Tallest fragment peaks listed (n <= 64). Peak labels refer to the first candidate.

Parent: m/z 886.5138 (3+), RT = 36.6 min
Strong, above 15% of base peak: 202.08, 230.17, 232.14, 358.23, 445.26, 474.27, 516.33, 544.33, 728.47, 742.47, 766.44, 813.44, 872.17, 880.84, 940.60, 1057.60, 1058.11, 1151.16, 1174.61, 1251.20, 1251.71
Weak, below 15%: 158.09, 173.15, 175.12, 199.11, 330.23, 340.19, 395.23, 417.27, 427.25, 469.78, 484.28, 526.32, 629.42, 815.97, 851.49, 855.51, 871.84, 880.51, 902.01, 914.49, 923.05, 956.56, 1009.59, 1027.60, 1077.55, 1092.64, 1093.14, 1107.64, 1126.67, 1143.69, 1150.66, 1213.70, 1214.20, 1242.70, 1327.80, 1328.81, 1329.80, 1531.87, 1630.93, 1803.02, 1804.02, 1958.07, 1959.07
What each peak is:
- y1+ +R, 175.12
- y2+ +G, 232.14
- y4+ +LE, 474.27
- y7+ +PLE, 813.44
- y8+ +T, 914.49
- y9+ +Y, 1077.55
- y10+ +P, 1174.61
- y11+ +K(+229.16), 1531.87
- y11++, 766.44
- y12+ +V, 1630.93
- y12++, 815.97
- y13++ +A, 851.49
- y14+ +T, 1803.02
- y14++, 902.01
- y17++ +PTI, 1057.60
- y19++ +SV, 1150.66
- b1+ +(+229.16)-Q, 358.23
- b2+ +S, 445.26
- b3+ +V, 544.33
- b6+ +PTI, 855.51
- b7+ +T, 956.56
- b8+ +A, 1027.60
- b9+ +V, 1126.67
- b10++ +K(+229.16), 742.47
- b13++ +PYT, 923.05
- b16++ +PLE, 1092.64
- b18++ +LE, 1213.70
- y1-NH3+, 158.09
- b2-H2O+, 427.25
- b3-H2O+, 526.32
- b8-H2O+, 1009.59
- a1+, 330.23
- a2+, 417.27
- a3+, 516.33
- parent-H2O+++, 880.51
- parent-NH3+++, 880.84
- int(PT), 199.11
- int(PLE), 340.19
- int(PTITA), 484.28
- int(TAVK(+229.16)), 629.42
- tag ion, 230.17
- y17++ isotope, 1058.11
- b16++ isotope, 1093.14
- y19++ isotope, 1151.16
- b18++ isotope, 1214.20
- y14+ isotope, 1804.02
Best hit: (+229.16)-QSVPTITAVK(+229.16)PYTPLELEGR (near certain)
PTMs: a TMT 6/10/11-plex tag on the N-terminus and a TMT 6/10/11-plex tag on K10 | Chemical formula: C115[13C]8H203N27[15N]2O35 | Calculated monoisotopic mass: 2656.5205 Da | Bond coverage: 14 of 19 | Neutral mass: 2656.520 Da | Order not shown by the fragments: P4-I6, P14-E16, L17-E18

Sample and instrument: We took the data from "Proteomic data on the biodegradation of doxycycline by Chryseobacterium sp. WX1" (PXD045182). The biological source of the sample is Chryseobacterium sp. P567. The sample: strain: WX1; material: cells; time: 24 h; medium: doxycycline degradation medium. Peptides were produced with trypsin as the protease. The instrument in this experiment was Orbitrap Exploris 480; ions were fragmented by HCD.